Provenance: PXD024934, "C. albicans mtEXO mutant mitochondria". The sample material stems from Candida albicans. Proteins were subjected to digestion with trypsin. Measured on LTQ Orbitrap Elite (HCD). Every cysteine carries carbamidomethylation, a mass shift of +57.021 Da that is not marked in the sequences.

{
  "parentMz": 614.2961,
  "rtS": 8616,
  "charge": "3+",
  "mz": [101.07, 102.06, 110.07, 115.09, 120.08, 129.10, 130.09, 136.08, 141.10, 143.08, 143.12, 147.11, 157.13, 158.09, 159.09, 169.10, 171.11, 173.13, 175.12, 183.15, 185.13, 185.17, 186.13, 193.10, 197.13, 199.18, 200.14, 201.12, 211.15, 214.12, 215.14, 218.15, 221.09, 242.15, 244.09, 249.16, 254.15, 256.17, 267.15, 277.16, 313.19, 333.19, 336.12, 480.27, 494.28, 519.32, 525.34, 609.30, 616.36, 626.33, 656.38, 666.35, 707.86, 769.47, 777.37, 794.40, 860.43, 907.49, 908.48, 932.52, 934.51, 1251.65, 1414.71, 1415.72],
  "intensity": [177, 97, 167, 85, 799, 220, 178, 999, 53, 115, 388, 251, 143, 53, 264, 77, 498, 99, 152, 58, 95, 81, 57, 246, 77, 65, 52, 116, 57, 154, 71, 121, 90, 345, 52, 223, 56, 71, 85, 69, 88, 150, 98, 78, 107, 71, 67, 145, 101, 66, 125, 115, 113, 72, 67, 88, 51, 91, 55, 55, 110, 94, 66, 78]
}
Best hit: GYQENDQVIQWFWK
How sure: very strong
Mods: none
Chemical formula: C87H117N21O24
Theoretical neutral mass: 1839.8580 Da
Matched intensity: 42%
Cleavages seen: 7 of 13
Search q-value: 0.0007
Taxon: Candida albicans
Measured neutral mass: 1839.866 Da
Residues the ladder does not order: G1-Y2, Q3-V8
Peak assignments:
* 101.07 = imm(Q)
* 102.06 = imm(E)
* 120.08 = imm(F)
* 129.10 = y1-H2O
* 130.09 = y1-NH3
* 136.08 = imm(Y)
* 147.11 = y1
* 159.09 = imm(W)
* 193.10 = a2
* 221.09 = b2
* 333.19 = y2
* 480.27 = y3
* 666.35 = y4
* 777.37 = y5-NH3
* 794.40 = y5
* 907.49 = y6
Probably mixed in: VAAAIYGDFYLHSTIAK [z=3] - b2 171.11, y2 218.15, b3 242.15, b4 313.19, y5 519.32, y6 656.38, y7 769.47, y11 1251.65, y12 1414.71